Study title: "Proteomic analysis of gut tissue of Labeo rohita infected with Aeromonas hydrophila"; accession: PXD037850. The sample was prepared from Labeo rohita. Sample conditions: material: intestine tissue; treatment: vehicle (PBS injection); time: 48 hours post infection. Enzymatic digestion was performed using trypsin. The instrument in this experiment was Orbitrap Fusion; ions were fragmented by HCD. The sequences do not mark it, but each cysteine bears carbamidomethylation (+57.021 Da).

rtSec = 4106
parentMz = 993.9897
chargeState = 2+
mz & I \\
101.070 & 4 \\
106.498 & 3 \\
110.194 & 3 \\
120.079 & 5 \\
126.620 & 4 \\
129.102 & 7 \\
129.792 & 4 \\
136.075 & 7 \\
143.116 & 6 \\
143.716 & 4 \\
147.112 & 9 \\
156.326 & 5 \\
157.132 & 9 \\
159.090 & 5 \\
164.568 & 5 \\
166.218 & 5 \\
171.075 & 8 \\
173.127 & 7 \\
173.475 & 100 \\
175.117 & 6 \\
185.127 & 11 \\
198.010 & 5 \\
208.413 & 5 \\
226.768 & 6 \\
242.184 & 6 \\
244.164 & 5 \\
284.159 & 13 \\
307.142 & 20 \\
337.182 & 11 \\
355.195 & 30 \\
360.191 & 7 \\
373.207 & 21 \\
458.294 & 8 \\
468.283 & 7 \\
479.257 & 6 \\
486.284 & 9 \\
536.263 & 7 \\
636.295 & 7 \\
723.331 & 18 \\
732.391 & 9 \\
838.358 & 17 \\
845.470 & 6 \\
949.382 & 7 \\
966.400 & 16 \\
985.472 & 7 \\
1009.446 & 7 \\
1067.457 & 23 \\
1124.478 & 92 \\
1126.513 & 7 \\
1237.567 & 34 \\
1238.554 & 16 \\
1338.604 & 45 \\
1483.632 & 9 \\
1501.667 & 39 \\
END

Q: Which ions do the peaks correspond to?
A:
  1124.478 y10+
  1338.604 y12+
  1501.667 y13+
  1237.567 y11+
  355.195 b4-H2O+
  1067.457 y9+
  373.207 b4+
  307.142 y2+
  723.331 y6+
  838.358 y7+
  966.400 y8+
  185.127 b2+
  157.132 a2+
  1483.632 y13-H2O+
  732.391 b7-H2O+
  486.284 b5+
  147.112 y1+
  458.294 a5+
  468.283 b5-H2O+
  129.102 y1-H2O+
  636.295 y5+
  949.382 y8-NH3+
  985.472 prec-NH3++
  136.075 imm(Y)
  845.470 b8-H2O+
  244.164 a3+
  101.070 imm(Q)

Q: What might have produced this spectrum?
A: IASTLYTLGTQDSTDLCK
Confidence in the match: 0.99